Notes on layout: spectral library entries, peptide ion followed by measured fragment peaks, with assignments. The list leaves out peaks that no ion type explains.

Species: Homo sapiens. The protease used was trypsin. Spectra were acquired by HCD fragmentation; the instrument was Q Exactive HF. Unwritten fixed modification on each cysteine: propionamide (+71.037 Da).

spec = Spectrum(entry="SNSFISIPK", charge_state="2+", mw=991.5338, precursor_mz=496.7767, ions=[(70.066, 3137, "imm P"), (84.081, 2646, "imm K-NH3"), (86.097, 9999, "imm L/I"), (87.056, 568, "imm N"), (120.081, 3957, "imm F"), (129.102, 2768, "y1-H2O"), (130.087, 711, "y1-NH3"), (147.113, 1490, "y1"), (185.056, 669, "b2-NH3"), (202.082, 1905, "b2"), (207.113, 666, "int. SF-CO"), (226.155, 554, "y2-H2O"), (235.106, 763, "int. SF"), (244.166, 4528, "y2"), (444.285, 671, "y4"), (557.368, 980, "y5"), (791.467, 944, "y7")])
Estimated probability: 99%

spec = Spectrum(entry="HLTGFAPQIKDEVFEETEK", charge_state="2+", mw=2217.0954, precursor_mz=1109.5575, ions=[(223.156, 3646, "a2"), (251.151, 6793, "b2"), (352.197, 1511, "b3"), (377.202, 1673, "y3"), (506.242, 1490, "y4"), (556.291, 3154, "b5"), (599.335, 1830, "a6"), (627.326, 6381, "b6"), (782.357, 2167, "y6"), (796.386, 1444, "y13^2"), (965.524, 1999, "b9"), (984.489, 4513, "y17^2"), (1010.458, 2078, "y8"), (1100.561, 6527, "prec-H2O^2"), (1125.492, 1768, "y9"), (1253.595, 2025, "y10"), (1436.739, 1637, "b13"), (1591.791, 9999, "y13"), (1662.836, 3035, "y14"), (1866.909, 2109, "y16"), (1967.962, 4318, "y17")])
Estimated probability: 99%

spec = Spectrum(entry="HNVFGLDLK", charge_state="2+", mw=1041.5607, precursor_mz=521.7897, ions=[(84.081, 1330, "imm K-NH3"), (86.097, 9999, "imm L/I"), (110.072, 6801, "imm H"), (120.081, 1571, "imm F"), (129.102, 3154, "y1-H2O"), (130.086, 1286, "y1-NH3"), (147.113, 2915, "y1"), (252.110, 2344, "b2"), (260.198, 2741, "y2"), (333.167, 822, "b3-H2O"), (351.176, 1040, "b3"), (433.207, 677, "int. FGLD"), (692.395, 788, "y6"), (783.379, 2033, "b7"), (791.468, 904, "y7"), (905.508, 1326, "y8")])
Estimated probability: 99%

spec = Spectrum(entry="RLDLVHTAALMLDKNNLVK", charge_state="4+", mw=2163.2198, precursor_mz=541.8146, ions=[(244.130, 1119, "int. DK"), (246.182, 925, "y2"), (342.178, 841, "int. NNL"), (367.720, 1522, "b6^2"), (385.220, 1820, "b3"), (409.237, 864, "b7-H2O^2"), (418.243, 1726, "b7^2"), (444.756, 1479, "b8-H2O^2"), (453.761, 2103, "b8^2"), (480.274, 1075, "b9-H2O^2"), (489.280, 9999, "b9^2"), (498.306, 2766, "b4"), (536.819, 1518, "b10-H2O^2"), (537.312, 2097, "prec-H2O^4"), (537.562, 2470, "prec-NH3^4"), (545.822, 4204, "b10^2"), (569.375, 1263, "a5"), (587.353, 1603, "y5"), (597.375, 5829, "b5"), (602.335, 807, "b11-H2O^2"), (611.344, 1377, "b11^2"), (715.445, 1488, "y6"), (715.902, 1268, "y13^2"), (716.403, 1373, "b13-H2O^2"), (725.402, 1462, "b13^2"), (734.430, 1064, "b6"), (830.476, 2741, "y7"), (903.485, 822, "b16^2"), (943.555, 1432, "y8"), (1074.596, 892, "y9")])
Estimated probability: 99%